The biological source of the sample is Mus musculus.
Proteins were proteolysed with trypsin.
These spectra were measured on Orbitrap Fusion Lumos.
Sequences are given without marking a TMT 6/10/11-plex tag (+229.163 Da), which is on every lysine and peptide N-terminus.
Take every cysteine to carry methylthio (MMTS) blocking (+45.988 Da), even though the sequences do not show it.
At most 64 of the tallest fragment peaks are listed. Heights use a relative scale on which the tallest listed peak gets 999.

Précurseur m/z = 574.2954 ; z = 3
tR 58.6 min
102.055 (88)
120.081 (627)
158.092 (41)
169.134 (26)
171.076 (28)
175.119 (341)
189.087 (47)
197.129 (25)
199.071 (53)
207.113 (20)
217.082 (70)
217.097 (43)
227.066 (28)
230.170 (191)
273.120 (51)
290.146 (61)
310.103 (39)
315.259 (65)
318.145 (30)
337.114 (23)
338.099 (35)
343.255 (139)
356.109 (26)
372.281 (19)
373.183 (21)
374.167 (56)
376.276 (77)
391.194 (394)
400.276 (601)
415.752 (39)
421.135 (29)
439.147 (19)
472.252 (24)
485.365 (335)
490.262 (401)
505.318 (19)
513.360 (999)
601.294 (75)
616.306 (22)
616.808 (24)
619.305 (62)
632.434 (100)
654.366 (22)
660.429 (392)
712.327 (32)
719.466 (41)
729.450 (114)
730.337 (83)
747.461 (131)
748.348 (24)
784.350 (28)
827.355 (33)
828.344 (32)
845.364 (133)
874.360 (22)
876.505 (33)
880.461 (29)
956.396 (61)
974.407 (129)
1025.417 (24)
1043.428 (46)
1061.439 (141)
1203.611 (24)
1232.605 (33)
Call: IGIFSEN(-17.03)EEVTDR 90%
PTMs: ammonia loss on N7; Molecular formula: C72[13C]4H118N17[15N]O27; Monoisotopic mass: 1719.8518 Da; Mass error: +7.3 ppm; Intensity explained: 90%; Backbone bonds with an ion: 12 of 12; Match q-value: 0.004; Source protein: Sarcoplasmic/endoplasmic reticulum calcium ATPase 1 (Atp2a1, Q8R429); Location: 639-651; Species: Mus musculus; Observed mass: 1719.864 Da; Order taken from the database: none
Annotated peaks:
immonium E	102.055
immonium F	120.081
y1-NH3	158.092
y1	175.119
int SE-CO	189.087
int EN(-17.03)-CO	199.071
int SE	217.082
int EN(-17.03)	227.066
tag ion	230.170
y2-NH3	273.120
y2	290.146
a1	315.259
int EN(-17.03)E-H2O	338.099
b1	343.255
int EN(-17.03)E	356.109
a2	372.281
y3-H2O	373.183
y3-NH3	374.167
y3	391.194
b2	400.276
y4-H2O	472.252
a3	485.365
y4	490.262
b3	513.360
y5-H2O	601.294
y5	619.305
a4	632.434
b4	660.429
a5	719.466
b5-H2O	729.450
y6-H2O	730.337
b5	747.461
y6	748.348
y7-H2O	827.355
y7-NH3	828.344
y7	845.364
b6	876.505
y8-H2O	956.396
y8	974.407
y9-H2O	1043.428
y9	1061.439